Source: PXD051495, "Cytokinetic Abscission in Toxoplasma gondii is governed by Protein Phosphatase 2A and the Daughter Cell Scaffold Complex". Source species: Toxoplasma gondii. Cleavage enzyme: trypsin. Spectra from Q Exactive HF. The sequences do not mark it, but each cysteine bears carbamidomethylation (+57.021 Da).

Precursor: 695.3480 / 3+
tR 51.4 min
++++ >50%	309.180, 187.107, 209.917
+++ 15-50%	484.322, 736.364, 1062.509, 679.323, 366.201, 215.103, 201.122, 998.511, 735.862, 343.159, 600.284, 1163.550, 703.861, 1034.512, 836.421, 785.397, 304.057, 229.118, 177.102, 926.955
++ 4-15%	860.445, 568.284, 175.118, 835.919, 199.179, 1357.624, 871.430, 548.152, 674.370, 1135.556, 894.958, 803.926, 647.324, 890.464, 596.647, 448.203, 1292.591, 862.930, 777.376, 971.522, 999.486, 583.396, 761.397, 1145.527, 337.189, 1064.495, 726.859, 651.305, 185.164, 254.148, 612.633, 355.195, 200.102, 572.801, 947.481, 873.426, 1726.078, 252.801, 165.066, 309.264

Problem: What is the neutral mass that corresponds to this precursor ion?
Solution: From (m/z − 1.00728) × 3 we get 2083.022 Da.

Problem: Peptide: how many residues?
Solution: It has 19 residues.

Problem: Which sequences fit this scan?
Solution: DVQATVIGTHGDCM(+15.99)VPLVR 99%

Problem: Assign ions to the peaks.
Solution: 175.118 y1, 484.322 y4, 583.396 y5, 890.464 y7, 1062.509 y9, 600.284 y10++, 1357.624 y12, 679.323 y12++, 735.862 y13++, 785.397 y14++, 835.919 y15++, 871.430 y16++, 215.103 b2, 343.159 b3, 873.426 y7-NH3, 998.511 y9-CH4SO, 568.284 y10-CH4SO++, 647.324 y12-CH4SO++, 703.861 y13-CH4SO++, 726.859 y13-H2O++, 803.926 y15-CH4SO++, 862.930 y16-NH3++, 926.955 y17-NH3++, 187.107 a2, 736.364 y13++ M+1, 836.421 y15++ M+1

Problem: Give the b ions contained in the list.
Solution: b2 and b3.

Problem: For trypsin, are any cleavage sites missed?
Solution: No.

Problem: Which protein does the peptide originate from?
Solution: L-lactate dehydrogenase (LDH1, A0A125YWC9), residues 179 to 197.

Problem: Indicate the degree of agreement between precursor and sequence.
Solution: Calc. m/z 695.3470, error +1.5 ppm.